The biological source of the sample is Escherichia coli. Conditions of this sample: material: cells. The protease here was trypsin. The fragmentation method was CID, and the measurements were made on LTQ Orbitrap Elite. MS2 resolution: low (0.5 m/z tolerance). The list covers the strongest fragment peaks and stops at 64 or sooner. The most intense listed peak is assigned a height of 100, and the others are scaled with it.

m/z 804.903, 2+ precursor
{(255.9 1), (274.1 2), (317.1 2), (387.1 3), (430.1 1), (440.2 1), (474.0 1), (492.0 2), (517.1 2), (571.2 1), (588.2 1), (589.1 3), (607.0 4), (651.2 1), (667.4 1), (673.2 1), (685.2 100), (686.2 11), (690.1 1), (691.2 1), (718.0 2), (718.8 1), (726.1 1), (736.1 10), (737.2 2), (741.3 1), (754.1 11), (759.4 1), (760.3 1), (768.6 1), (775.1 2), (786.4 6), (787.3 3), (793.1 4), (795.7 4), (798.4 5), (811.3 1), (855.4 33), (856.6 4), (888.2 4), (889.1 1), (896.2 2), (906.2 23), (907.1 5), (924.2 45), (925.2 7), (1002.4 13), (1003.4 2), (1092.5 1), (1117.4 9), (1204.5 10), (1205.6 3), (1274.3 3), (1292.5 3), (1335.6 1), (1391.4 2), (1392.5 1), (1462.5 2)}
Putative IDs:
#1 DGTMSDFGIPASIVAK (confidence 0.99)
Molecular formula: C70H113N17O24S
Calculated mass: 1607.7865 Da
Explained intensity: 87%
Bond coverage: 11 of 15
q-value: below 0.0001
From protein: Inducible lysine decarboxylase (cadA, P0A9H4)
Order not shown by the fragments: D1-T3, V14-K16
Fragment matches:
274.1  b3
317.1  y3
387.1  b4-H2O
430.1  y4
492.0  b5
517.1  y5
588.2  y6
589.1  b6-H2O
607.0  b6
685.2  y7
686.2  y7 isotope
736.1  b7-H2O
737.2  b7-H2O isotope
754.1  b7
793.1  b8-H2O
795.7  p-H2O^2
798.4  y8
855.4  y9
856.6  y9 isotope
896.2  a9
906.2  b9-H2O
907.1  b9-H2O isotope
924.2  b9
925.2  b9 isotope
1002.4  y10
1117.4  y11
1204.5  y12
1205.6  y12 isotope
1274.3  b13-H2O
1292.5  b13